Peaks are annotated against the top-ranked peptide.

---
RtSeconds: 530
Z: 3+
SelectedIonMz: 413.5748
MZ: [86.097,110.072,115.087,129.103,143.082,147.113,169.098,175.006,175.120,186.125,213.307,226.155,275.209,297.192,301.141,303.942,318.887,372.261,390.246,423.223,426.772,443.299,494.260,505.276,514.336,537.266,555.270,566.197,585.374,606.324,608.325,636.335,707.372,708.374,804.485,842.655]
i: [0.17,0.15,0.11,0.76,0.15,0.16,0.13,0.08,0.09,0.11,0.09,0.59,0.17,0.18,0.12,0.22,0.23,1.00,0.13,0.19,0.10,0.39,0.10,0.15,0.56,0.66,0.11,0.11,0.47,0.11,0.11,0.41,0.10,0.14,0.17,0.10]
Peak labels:
y1 +K	147.113
y2 +K	275.209
y3 +P	372.261
y4 +A	443.299
y5 +A	514.336
y6 +A	585.374
y9(2+) +PAV	426.772
y1-18	129.103
b5-18	537.266
b6-18	636.335
b7-18	707.372
int. AA-28	115.087
int. AA	143.082
int. PA	169.098
int. KP	226.155
int. KPA	297.192
Best match: EEKPAVAAAPKK [very strong]
Mods: none; Elemental formula: C55H95N15O17; Monoisotopic mass: 1237.7030 Da; Backbone bonds with an ion: 7 of 11; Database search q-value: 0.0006; Source protein: Alpha-crystallin B chain (Cryab, P23927); Location: 164-175; Measured neutral mass: 1237.703 Da; Order taken from the database: E1-K3, P4-V6

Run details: Species: Mus musculus. The proteins were cleaved with trypsin. Spectra were acquired by HCD fragmentation; the instrument was Q Exactive HF.